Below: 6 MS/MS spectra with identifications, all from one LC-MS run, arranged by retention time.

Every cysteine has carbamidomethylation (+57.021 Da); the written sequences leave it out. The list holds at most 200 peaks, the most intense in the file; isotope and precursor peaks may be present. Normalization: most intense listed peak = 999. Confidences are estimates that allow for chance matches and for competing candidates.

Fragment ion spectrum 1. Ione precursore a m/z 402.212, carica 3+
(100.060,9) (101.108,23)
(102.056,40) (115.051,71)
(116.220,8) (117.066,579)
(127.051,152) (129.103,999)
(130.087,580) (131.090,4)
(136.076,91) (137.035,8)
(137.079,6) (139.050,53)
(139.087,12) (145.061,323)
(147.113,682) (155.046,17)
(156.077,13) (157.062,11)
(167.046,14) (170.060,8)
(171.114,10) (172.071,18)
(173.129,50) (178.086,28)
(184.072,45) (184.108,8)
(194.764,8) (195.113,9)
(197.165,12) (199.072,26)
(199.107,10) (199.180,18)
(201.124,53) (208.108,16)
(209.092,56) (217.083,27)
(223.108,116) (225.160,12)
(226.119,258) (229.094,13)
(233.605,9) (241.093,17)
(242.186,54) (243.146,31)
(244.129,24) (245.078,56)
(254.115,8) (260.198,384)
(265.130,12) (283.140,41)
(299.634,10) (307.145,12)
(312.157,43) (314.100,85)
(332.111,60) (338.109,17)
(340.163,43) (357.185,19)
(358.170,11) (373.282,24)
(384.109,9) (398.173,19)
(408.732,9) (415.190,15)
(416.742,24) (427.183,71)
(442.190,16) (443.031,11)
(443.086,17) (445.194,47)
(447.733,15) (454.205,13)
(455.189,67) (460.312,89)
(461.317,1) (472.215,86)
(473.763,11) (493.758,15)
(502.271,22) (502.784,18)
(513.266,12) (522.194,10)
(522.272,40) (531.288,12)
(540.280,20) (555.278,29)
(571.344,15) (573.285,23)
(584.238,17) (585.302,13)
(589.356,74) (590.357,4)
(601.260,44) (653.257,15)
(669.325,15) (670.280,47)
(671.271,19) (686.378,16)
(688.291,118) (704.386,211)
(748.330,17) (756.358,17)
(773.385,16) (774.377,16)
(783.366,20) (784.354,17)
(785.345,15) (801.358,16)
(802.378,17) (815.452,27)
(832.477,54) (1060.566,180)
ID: GSGGNKDESILK
Confidence: near certain, 99%
Chemical formula: C49H85N15O20
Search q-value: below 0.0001
Interpreted peaks: 101.11 [immonium K], 102.06 [immonium E], 115.05 [internal-GG], 117.07 [a2], 127.05 [b2-18], 129.10 [y1-18], 130.09 [y1-17], 131.09 [y1-17 13C], 145.06 [b2], 147.11 [y1], 172.07 [internal-GN], 173.13 [internal-SI-28], 184.07 [b3-18], 199.07 [internal-ES-18], 201.12 [internal-SI], 217.08 [internal-ES], 229.09 [internal-GGN], 241.09 [b4-18], 242.19 [y2-18], 243.15 [internal-NK], 244.13 [internal-KD], 245.08 [internal-DE], 260.20 [y2], 299.63 [b7-18^2], 314.10 [internal-DES-18], 332.11 [internal-DES], 358.17 [internal-NKD], 373.28 [y3], 416.74 [y7^2], 445.19 [internal-DESI], 460.31 [y4], 461.32 [y4 13C], 473.76 [y8^2], 493.76 [y9-17^2], 502.27 [y9^2], 522.27 [y10-17^2], 571.34 [y5-18], 589.36 [y5], 590.36 [y5 13C], 686.38 [y6-18], 704.39 [y6], 815.45 [y7-17], 832.48 [y7], 1060.57 [y10]

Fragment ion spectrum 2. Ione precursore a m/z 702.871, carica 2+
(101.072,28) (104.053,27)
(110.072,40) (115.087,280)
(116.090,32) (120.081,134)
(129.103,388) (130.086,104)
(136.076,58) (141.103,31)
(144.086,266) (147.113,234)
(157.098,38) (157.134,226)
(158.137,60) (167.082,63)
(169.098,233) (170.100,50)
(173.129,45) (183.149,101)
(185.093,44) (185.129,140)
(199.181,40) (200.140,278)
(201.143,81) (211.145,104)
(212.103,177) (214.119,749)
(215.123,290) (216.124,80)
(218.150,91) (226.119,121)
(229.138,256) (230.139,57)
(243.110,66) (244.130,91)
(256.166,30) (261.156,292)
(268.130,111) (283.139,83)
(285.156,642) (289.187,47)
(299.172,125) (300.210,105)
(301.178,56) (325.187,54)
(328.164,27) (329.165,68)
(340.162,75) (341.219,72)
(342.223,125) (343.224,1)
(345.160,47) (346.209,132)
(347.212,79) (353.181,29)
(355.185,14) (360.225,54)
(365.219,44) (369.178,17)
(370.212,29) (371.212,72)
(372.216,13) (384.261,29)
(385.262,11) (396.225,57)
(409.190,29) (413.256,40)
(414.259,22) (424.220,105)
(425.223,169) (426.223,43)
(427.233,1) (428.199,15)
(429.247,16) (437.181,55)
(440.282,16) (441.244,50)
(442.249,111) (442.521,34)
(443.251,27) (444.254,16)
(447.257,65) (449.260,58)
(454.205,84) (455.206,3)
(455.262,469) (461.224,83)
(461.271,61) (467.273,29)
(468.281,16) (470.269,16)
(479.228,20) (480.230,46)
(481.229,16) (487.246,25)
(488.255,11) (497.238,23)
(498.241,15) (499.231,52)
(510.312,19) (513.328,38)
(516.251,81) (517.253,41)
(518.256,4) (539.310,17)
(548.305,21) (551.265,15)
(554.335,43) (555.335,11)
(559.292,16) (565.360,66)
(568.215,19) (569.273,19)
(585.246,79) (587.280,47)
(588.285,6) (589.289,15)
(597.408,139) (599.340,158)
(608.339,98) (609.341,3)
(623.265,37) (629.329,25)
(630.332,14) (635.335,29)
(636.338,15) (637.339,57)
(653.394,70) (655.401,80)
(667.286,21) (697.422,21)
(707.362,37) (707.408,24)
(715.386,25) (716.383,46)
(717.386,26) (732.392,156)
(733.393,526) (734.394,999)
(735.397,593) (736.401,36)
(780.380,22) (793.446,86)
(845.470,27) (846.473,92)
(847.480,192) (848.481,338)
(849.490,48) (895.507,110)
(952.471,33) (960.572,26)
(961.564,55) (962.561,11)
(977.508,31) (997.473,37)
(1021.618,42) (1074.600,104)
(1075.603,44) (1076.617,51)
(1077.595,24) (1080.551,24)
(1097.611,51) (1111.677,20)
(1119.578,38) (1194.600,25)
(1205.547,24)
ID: IPNQNMVFTVNK
Confidence: very likely, 90%
Chemical formula: C62H101N17O18S
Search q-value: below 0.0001
Interpreted peaks: 101.07 [immonium Q], 104.05 [immonium M], 120.08 [immonium F], 129.10 [y1-18], 130.09 [y1-17], 147.11 [y1], 183.15 [a2], 211.15 [b2], 244.13 [y2-17], 261.16 [y2], 325.19 [b3], 360.23 [y3], 461.27 [y4], 589.29 [y10-17^2], 608.34 [y5], 609.34 [y5 13C], 707.41 [y6], 780.38 [b7-17], 1080.55 [y9], 1194.60 [y10]

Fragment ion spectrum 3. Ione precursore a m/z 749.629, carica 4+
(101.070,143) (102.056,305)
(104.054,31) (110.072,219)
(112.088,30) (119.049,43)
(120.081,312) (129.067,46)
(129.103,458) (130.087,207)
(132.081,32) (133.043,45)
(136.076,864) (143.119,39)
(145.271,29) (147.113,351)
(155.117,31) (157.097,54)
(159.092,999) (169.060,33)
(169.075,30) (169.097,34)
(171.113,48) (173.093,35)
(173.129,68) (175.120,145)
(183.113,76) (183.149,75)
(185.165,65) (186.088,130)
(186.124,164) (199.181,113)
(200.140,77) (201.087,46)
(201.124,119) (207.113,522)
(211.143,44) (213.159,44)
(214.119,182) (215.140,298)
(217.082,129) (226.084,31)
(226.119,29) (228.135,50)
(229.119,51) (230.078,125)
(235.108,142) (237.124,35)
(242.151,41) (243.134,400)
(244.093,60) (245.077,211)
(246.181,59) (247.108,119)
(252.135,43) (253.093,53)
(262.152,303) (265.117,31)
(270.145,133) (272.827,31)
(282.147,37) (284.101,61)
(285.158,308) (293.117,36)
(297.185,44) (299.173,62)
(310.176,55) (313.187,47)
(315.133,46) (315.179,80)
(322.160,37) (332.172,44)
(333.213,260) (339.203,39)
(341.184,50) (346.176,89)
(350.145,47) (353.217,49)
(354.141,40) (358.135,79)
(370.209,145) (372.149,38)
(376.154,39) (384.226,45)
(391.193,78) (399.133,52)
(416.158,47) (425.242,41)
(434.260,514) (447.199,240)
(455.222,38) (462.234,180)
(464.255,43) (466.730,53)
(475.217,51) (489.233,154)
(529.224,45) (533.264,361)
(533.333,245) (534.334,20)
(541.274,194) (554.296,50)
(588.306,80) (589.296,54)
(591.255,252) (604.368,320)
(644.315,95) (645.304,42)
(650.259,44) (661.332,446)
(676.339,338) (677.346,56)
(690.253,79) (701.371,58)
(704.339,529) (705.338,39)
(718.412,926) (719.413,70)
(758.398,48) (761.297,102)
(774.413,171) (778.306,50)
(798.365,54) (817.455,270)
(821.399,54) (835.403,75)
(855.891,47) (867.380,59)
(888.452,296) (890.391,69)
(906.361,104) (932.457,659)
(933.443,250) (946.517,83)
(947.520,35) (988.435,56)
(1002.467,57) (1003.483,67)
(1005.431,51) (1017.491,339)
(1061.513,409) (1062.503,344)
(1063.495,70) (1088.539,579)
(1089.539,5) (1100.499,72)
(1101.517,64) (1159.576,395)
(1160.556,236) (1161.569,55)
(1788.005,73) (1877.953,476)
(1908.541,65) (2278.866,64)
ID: AYWNDGAQVIPPHDSGIIDEVNAVTSVK
Confidence: very likely, 90%
Chemical formula: C133H203N35O44
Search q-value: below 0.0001
Interpreted peaks: 101.07 [immonium Q], 102.06 [immonium E], 110.07 [immonium H], 129.10 [y1-18], 130.09 [y1-17], 136.08 [immonium Y], 147.11 [y1], 159.09 [immonium W], 207.11 [a2], 235.11 [b2], 244.09 [internal-DGA], 246.18 [y2], 285.16 [internal-VNA], 299.17 [internal-AQV], 332.17 [internal-PPH], 333.21 [y3], 350.15 [internal-PHD], 358.14 [internal-NDGA], 372.15 [internal-DGAQ], 384.23 [internal-VNAV], 416.16 [internal-WND], 434.26 [y4], 447.20 [internal-PPHD], 533.33 [y5], 534.33 [y5 13C], 591.26 [internal-PPHDSG], 604.37 [y6], 650.26 [b5], 690.25 [b6-17], 701.37 [y7-17], 718.41 [y7], 719.41 [y7 13C], 761.30 [b7-17], 778.31 [b7], 906.36 [b8], 946.52 [y9], 947.52 [y9 13C], 988.44 [b9-17], 1005.43 [b9], 1100.50 [b10-18], 1101.52 [b10-17], 1877.95 [y18]
Another precursor seems to contribute: LEYTVIGVNVAAENLQAAESR, charge 3, m/z 749.73; its peaks: 175.12 [y1], 243.13 [b2], 262.15 [y2], 391.19 [y3], 533.26 [y5], 774.41 [y7], 888.45 [y8], 1017.49 [y9]

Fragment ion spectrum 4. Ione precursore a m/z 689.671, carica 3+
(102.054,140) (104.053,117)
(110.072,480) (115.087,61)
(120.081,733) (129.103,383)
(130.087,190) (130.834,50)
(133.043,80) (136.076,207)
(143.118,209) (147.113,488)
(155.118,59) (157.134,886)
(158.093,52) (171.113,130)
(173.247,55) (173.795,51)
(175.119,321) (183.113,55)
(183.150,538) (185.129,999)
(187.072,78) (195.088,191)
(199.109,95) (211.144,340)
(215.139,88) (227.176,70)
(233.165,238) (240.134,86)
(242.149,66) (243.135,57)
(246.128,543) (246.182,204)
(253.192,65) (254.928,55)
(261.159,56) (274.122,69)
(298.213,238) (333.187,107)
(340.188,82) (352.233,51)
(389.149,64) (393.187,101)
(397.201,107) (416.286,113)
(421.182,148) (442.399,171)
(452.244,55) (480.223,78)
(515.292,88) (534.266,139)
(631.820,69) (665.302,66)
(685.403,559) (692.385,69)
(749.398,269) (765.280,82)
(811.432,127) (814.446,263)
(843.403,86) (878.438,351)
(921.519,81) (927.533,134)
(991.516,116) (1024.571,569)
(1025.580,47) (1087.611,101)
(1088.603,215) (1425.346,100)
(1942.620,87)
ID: CIDTSMGLTPLEGLVM(+15.99)GTR
Confidence: near certain, 99%
Chemical formula: C85H147N23O30S3
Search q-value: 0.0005
Interpreted peaks: 102.05 [immonium E], 104.05 [immonium M], 133.04 [a1], 158.09 [y1-17], 175.12 [y1], 246.13 [a2], 274.12 [b2], 333.19 [y3], 389.15 [b3], 480.22 [y4], 515.29 [y5-64], 749.40 [y7], 765.28 [b7], 814.45 [y8-64], 878.44 [y8], 991.52 [y9], 1024.57 [y10-64], 1025.58 [y10-64 13C]

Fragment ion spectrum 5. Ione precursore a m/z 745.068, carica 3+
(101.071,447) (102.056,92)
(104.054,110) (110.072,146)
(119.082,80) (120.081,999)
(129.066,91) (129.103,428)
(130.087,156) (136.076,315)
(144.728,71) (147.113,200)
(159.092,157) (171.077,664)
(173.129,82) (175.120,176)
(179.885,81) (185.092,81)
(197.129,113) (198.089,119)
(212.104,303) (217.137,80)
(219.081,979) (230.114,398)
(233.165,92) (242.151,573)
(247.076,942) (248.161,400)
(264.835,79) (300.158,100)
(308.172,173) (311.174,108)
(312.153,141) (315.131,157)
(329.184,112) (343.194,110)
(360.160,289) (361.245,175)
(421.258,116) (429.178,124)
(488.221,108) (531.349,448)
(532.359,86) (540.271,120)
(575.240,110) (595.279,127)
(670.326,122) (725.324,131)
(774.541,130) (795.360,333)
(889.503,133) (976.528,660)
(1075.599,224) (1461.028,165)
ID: DMIQSLQTQIVSTQEGLLTK
Confidence: near certain, 99%
Chemical formula: C95H165N25O34S
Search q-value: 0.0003
Interpreted peaks: 101.07 [immonium Q], 102.06 [immonium E], 104.05 [immonium M], 129.10 [y1-18], 130.09 [y1-17], 147.11 [y1], 219.08 [a2], 247.08 [b2], 248.16 [y2], 300.16 [internal-EGL], 311.17 [internal-IQS-18], 315.13 [internal-QEG], 329.18 [internal-IQS], 360.16 [b3], 361.25 [y3], 488.22 [b4], 531.35 [y5], 670.33 [b6-18], 889.50 [y8], 976.53 [y9], 1075.60 [y10]

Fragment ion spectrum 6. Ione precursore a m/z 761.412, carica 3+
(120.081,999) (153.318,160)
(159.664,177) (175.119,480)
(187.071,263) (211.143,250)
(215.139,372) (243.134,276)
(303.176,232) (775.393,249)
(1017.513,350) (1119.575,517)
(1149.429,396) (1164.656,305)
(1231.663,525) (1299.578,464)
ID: ELIDAADPLILTLETELEQR
Confidence: very likely, 90%
Chemical formula: C100H168N24O36
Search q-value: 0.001
Interpreted peaks: 175.12 [y1], 187.07 [internal-DA], 211.14 [internal-PL], 215.14 [a2], 243.13 [b2], 303.18 [y2], 775.39 [y6], 1017.51 [y8], 1164.66 [b11], 1231.66 [y10]

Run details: Sample details: material: cell pellet. Enzyme used for proteolysis: trypsin. Acquisition was done on Q Exactive.